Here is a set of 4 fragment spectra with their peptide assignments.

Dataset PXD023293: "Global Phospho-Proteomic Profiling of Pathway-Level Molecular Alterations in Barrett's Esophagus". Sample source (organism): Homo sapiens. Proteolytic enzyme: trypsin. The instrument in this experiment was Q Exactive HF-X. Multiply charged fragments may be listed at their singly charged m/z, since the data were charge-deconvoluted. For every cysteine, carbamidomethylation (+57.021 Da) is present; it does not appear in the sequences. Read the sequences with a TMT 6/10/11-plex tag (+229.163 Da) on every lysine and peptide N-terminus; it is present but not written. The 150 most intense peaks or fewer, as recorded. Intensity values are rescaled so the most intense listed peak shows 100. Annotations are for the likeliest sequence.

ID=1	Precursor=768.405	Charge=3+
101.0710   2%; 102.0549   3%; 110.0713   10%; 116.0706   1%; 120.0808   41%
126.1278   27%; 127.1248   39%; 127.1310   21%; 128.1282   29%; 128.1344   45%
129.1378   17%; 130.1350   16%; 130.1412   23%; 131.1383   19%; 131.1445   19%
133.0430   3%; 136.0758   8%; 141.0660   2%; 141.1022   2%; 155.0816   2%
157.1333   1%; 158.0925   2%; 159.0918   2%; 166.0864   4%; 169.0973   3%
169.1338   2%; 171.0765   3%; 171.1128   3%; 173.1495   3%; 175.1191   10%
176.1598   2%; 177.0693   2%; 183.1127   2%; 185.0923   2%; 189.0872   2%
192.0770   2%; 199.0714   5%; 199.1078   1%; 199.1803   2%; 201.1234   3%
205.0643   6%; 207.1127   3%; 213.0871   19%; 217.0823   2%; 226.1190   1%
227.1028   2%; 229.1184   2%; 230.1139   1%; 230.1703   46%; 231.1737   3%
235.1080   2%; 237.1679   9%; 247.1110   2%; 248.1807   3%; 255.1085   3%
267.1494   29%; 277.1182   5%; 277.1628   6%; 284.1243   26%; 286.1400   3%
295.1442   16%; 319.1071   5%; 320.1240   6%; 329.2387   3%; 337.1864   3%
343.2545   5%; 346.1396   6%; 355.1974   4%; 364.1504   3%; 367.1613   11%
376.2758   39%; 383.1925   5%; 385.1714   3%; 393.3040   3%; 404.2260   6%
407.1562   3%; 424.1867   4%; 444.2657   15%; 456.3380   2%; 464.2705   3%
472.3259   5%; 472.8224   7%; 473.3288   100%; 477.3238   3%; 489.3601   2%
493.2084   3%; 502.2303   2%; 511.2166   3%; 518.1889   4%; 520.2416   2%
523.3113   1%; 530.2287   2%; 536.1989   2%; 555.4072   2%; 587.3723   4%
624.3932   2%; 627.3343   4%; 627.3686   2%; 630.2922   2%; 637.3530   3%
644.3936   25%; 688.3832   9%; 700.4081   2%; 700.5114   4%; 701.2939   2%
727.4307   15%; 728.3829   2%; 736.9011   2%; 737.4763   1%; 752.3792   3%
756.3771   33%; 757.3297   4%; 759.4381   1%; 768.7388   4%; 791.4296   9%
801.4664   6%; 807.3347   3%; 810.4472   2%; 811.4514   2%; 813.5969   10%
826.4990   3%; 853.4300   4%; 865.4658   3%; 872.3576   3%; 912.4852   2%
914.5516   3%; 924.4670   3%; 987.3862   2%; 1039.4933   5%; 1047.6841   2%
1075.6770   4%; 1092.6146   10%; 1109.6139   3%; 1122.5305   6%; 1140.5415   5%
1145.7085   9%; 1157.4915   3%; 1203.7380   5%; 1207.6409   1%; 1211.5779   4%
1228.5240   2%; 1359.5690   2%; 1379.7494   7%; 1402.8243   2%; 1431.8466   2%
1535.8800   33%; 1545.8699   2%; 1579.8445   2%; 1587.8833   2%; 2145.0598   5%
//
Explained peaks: 175.1191 is y1 +R, 757.3297 is y6, 872.3576 is y7 +D, 987.3862 is y8 +D, 1157.4915 is y10 +GI, 1228.5240 is y11 +A, 1359.5690 is y12 +M, 700.5114 is b2 +KL, 813.5969 is b3 +L, 472.8224 is b4^2 +M, 1075.6770 is b5 +M, 1203.7380 is b7 +AG, 1431.8466 is b9 +ID, 158.0925 is y1-NH3, 1047.6841 is a5, 133.0430 is C(cam) immonium, 136.0758 is Y immonium, 230.1703 is cleaved tag, 126.1278 is reporter, 127.1248 is reporter, 127.1310 is reporter, 128.1282 is reporter, 128.1344 is reporter, 129.1378 is reporter, 130.1350 is reporter, 130.1412 is reporter, 131.1383 is reporter, 131.1445 is reporter, 231.1737 is cleaved tag 13C
Proposed sequence: KLLMMAGIDDCYTSAR
Estimated probability: 90%
Mods: only the fixed ones | Formula: C93[13C]8H169N23[15N]2O29S3 | Theoretical neutral mass: 2302.1889 Da | Protein match: Small ribosomal subunit protein uS5 (RPS2, P15880)

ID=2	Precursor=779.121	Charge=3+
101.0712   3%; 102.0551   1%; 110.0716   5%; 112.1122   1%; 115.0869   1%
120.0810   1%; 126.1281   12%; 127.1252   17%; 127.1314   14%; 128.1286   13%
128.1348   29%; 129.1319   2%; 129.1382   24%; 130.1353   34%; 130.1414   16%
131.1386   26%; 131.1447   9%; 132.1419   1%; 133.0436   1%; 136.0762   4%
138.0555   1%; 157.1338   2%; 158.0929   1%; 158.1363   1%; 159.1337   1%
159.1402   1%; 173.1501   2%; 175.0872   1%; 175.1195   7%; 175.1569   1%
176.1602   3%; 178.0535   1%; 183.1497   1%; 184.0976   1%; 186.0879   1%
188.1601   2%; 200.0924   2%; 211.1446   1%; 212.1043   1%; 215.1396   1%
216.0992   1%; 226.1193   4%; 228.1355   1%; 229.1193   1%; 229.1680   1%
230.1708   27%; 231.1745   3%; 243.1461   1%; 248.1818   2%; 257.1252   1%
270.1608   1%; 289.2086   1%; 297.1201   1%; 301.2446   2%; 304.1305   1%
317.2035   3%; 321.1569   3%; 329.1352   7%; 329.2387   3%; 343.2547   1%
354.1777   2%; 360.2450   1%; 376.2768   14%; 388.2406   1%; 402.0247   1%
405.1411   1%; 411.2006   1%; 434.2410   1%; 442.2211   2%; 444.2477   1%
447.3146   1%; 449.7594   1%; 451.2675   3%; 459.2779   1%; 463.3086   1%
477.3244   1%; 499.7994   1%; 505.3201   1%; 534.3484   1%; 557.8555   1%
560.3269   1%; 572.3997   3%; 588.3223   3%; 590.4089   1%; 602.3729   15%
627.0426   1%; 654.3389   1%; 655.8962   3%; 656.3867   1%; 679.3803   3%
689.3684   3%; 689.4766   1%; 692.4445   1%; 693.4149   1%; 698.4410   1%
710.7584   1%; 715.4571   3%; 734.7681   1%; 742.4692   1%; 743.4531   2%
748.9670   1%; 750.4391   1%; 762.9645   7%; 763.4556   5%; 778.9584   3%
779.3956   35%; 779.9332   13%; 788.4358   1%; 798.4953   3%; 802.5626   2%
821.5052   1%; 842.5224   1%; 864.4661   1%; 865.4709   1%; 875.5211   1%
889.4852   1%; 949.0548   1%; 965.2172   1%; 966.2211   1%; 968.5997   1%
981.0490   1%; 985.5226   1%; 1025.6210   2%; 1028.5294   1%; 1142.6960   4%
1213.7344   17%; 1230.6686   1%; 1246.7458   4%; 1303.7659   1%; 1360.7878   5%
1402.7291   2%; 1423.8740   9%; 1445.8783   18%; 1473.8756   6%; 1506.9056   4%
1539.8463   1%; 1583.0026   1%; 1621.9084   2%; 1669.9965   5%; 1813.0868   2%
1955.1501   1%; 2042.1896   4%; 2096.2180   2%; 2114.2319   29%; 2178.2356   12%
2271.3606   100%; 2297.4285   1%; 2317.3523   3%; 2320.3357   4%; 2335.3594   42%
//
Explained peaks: 376.2768 is y1 +K, 505.3201 is y2 +E, 602.3729 is y3 +P, 715.4571 is y4 +L, 317.2035 is b1 +S, 388.2406 is b2 +A, 459.2779 is b3 +A, 588.3223 is b4 +E, 689.3684 is b5 +T, 788.4358 is b6 +V, 889.4852 is b7 +T, 1246.7458 is b8 +K, 1303.7659 is b9 +G, 1360.7878 is b10 +G, 1473.8756 is b11 +I, 798.4953 is y5-CH4SO, 968.5997 is y7-CH4SO, 1025.6210 is y8-CH4SO, 1583.0026 is y11-CH4SO, 1813.0868 is y13-CH4SO, 1669.9965 is b13-CH4SO, 289.2086 is a1, 360.2450 is a2, 560.3269 is a4, 1445.8783 is a11, 2335.3594 is precursor, 102.0551 is E immonium, 230.1708 is cleaved tag, 126.1281 is reporter, 127.1252 is reporter, 127.1314 is reporter, 128.1286 is reporter, 128.1348 is reporter, 129.1319 is reporter, 129.1382 is reporter, 130.1353 is reporter, 130.1414 is reporter, 131.1386 is reporter, 131.1447 is reporter, 132.1419 is reporter 13C, 231.1745 is cleaved tag 13C
Proposed sequence: SAAETVTKGGIM[Oxidation]LPEK
Estimated probability: 90%
Mods: oxidation on M12 | Formula: C94[13C]12H182N21[15N]3O31S | Theoretical neutral mass: 2334.3437 Da | Protein match: 10 kDa heat shock protein, mitochondrial (HSPE1, P61604)

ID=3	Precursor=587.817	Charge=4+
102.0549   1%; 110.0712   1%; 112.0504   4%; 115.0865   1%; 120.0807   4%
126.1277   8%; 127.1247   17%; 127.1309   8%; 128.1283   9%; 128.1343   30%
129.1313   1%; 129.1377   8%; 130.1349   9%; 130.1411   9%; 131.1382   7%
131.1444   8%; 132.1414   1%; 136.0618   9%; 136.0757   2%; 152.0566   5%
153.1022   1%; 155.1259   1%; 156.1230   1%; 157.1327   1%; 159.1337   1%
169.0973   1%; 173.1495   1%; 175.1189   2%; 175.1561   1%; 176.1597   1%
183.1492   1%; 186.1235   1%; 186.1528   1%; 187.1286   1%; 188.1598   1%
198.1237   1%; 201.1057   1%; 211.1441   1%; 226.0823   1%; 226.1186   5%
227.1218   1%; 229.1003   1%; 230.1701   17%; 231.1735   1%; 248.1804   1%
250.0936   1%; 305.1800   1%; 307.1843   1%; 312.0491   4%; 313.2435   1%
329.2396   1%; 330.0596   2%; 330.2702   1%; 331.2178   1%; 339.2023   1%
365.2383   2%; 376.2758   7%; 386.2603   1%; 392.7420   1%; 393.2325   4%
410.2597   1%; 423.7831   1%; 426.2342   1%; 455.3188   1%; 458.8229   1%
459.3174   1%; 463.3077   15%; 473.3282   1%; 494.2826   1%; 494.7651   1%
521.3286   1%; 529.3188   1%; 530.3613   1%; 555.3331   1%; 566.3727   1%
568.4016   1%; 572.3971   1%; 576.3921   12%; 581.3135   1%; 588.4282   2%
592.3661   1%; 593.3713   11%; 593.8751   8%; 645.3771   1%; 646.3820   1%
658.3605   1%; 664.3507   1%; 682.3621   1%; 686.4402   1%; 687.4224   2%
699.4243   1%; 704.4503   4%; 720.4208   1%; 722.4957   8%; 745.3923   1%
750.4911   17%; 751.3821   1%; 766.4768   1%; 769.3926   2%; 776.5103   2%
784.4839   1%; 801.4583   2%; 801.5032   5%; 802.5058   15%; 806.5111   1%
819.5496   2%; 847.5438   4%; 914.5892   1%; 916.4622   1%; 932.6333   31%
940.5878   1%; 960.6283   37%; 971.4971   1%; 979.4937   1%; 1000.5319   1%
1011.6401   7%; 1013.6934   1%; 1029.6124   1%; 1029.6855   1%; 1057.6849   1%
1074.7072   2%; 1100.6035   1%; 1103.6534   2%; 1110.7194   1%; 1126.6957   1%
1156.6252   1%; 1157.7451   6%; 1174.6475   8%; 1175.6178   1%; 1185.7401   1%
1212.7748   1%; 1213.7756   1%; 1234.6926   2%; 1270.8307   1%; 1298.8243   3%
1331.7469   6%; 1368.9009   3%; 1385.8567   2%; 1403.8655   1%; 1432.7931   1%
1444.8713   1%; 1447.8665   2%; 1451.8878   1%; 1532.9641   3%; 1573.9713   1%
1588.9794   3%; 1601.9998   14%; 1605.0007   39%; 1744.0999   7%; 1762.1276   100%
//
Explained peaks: 175.1189 is y1 +R, 940.5878 is y6, 1103.6534 is y7 +Y, 1234.6926 is y8 +M, 1331.7469 is y9 +P, 1432.7931 is y10 +T, 331.2178 is b1 +T, 494.2826 is b2 +Y, 581.3135 is b3 +S, 682.3621 is b4 +T, 769.3926 is b5 +S, 916.4622 is b6 +F, 664.3507 is b4-H2O, 751.3821 is b5-H2O, 110.0712 is H immonium, 120.0807 is F immonium, 136.0757 is Y immonium, 230.1701 is cleaved tag, 126.1277 is reporter, 127.1247 is reporter, 127.1309 is reporter, 128.1283 is reporter, 128.1343 is reporter, 129.1313 is reporter, 129.1377 is reporter, 130.1349 is reporter, 130.1411 is reporter, 131.1382 is reporter, 131.1444 is reporter, 132.1414 is reporter 13C, 231.1735 is cleaved tag 13C
Proposed sequence: TYSTSFTPMYHAVTKR
Estimated probability: 90%
Mods: only the fixed ones | Formula: C101[13C]8H168N24[15N]2O29S | Theoretical neutral mass: 2347.2400 Da | Protein match: Glutathione reductase, mitochondrial (GSR, P00390)

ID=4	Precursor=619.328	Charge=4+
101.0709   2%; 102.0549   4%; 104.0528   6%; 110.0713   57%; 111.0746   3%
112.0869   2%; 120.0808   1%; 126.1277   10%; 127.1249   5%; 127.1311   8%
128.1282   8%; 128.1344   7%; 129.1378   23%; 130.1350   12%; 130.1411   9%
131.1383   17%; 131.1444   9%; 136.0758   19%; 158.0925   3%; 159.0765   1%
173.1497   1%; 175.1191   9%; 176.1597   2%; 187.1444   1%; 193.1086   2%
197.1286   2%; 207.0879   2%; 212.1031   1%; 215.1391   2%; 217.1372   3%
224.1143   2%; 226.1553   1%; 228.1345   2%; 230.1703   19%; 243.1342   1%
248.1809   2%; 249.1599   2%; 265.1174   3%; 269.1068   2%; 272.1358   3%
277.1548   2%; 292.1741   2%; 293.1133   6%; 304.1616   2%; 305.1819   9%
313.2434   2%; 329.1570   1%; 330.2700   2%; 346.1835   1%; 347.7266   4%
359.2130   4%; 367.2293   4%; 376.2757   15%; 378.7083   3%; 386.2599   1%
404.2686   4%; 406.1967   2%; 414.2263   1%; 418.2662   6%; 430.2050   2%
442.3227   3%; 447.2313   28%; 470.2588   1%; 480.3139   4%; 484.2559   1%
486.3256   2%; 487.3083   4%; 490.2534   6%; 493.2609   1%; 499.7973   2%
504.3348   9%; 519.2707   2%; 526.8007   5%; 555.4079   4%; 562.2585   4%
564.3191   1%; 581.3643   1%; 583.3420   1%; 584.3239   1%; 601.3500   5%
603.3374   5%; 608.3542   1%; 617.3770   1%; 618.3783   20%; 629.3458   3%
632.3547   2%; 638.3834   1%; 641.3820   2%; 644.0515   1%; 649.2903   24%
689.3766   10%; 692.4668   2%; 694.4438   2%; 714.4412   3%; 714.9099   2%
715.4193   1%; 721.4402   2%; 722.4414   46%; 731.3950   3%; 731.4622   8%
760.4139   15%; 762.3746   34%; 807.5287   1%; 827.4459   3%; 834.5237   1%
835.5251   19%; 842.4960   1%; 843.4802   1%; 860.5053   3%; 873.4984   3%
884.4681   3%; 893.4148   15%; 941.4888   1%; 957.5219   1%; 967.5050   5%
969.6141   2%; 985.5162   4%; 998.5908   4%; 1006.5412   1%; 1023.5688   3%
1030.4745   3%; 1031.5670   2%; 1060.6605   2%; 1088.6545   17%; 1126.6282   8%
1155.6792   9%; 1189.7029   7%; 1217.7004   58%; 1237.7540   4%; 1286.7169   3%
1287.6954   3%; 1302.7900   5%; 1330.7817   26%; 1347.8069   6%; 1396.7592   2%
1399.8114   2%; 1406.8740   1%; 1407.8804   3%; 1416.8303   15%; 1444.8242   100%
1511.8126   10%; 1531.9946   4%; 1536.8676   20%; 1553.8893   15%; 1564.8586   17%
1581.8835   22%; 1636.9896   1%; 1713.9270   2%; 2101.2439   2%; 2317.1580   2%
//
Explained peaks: 175.1191 is y1 +R, 346.1835 is y3 +GN, 447.2313 is y4 +T, 562.2585 is y5 +D, 649.2903 is y6 +S, 762.3746 is y7 +L, 893.4148 is y8 +M, 1030.4745 is y9 +H, 359.2130 is b1 +E, 490.2534 is b2 +M, 603.3374 is b3 +L, 731.3950 is b4 +Q, 1088.6545 is b5 +K, 1217.7004 is b6 +E, 1330.7817 is b7 +L, 1444.8242 is b8 +N, 1581.8835 is b9 +H, 158.0925 is y1-NH3, 272.1358 is y2-NH3, 329.1570 is y3-NH3, 430.2050 is y4-NH3, 1564.8586 is b9-NH3, 1060.6605 is a5, 1189.7029 is a6, 1302.7900 is a7, 1416.8303 is a8, 1553.8893 is a9, 159.0765 is TG internal, 215.1391 is EL-CO internal, 228.1345 is LN internal, 243.1342 is EL internal, 269.1068 is HM internal, 486.3256 is QK internal, 487.3083 is KE internal, 101.0709 is Q immonium, 102.0549 is E immonium, 104.0528 is M immonium, 110.0713 is H immonium, 112.0869 is R-NH3 immonium, 230.1703 is cleaved tag, 126.1277 is reporter, 127.1249 is reporter, 127.1311 is reporter, 128.1282 is reporter, 128.1344 is reporter, 129.1378 is reporter, 130.1350 is reporter, 130.1411 is reporter, 131.1383 is reporter, 131.1444 is reporter, 111.0746 is H immonium 13C
Proposed sequence: EMLQKELNHMLSDTGNR
Estimated probability: 99%
Mods: only the fixed ones | Formula: C98[13C]8H178N28[15N]2O33S2 | Theoretical neutral mass: 2473.2823 Da | Protein match: Protein S100-A16 (S100A16, Q96FQ6)